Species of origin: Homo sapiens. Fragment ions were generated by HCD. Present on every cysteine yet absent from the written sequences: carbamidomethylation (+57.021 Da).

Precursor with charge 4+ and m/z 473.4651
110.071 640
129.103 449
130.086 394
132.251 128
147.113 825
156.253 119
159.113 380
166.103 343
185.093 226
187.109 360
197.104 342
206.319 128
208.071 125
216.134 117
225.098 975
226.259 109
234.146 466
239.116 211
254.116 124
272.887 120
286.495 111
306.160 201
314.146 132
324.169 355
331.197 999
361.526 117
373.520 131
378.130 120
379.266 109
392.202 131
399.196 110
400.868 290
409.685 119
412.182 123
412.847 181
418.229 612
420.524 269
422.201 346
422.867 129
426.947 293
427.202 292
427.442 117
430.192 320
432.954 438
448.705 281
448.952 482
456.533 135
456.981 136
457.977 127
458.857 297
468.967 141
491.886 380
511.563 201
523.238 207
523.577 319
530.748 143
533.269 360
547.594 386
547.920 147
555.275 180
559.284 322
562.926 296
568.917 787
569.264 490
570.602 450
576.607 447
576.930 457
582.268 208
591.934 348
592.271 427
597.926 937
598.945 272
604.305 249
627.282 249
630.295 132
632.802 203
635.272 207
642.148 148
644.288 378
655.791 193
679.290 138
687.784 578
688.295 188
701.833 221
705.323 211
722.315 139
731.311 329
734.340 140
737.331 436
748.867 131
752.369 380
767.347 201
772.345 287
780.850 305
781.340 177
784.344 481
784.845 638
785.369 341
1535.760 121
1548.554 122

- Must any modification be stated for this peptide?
  The answer is yes: oxidation on M7.

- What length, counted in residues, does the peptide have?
  Residue count: 17.

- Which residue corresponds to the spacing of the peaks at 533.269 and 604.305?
  The peaks are 71.036 apart, matching alanine (A) with residue mass 71.037.

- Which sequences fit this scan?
  VSHTSDM(+15.99)HRGYADSPSK (0.99)

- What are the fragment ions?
  immonium H 110.07, y1-H2O 129.10, y1-NH3 130.09, y1 147.11, a2 159.11, y3(2+) 166.10, b2 187.11, y2-H2O 216.13, y2 234.15, b3-H2O 306.16, b6(2+) 314.15, b3 324.17, y3 331.20, y4 418.23, y11(3+) 422.20, y15(4+) 426.95, y15(4+)+i 427.20, y16(4+) 448.71, y16(4+)+i 448.95, precursor-H2O(4+) 468.97, b13(3+) 491.89, y14(3+) 523.24, y14(3+)+i 523.58, y5 533.27, y10(2+) 559.28, y15(3+) 568.92, y16(3+) 597.93, y6 604.31, b6 627.28, y11(2+) 632.80, b11-H2O(2+) 635.27, b11(2+) 644.29, b13(2+) 737.33, y7 767.35, b14(2+) 780.85, y14(2+) 784.34, y14(2+)+i 784.85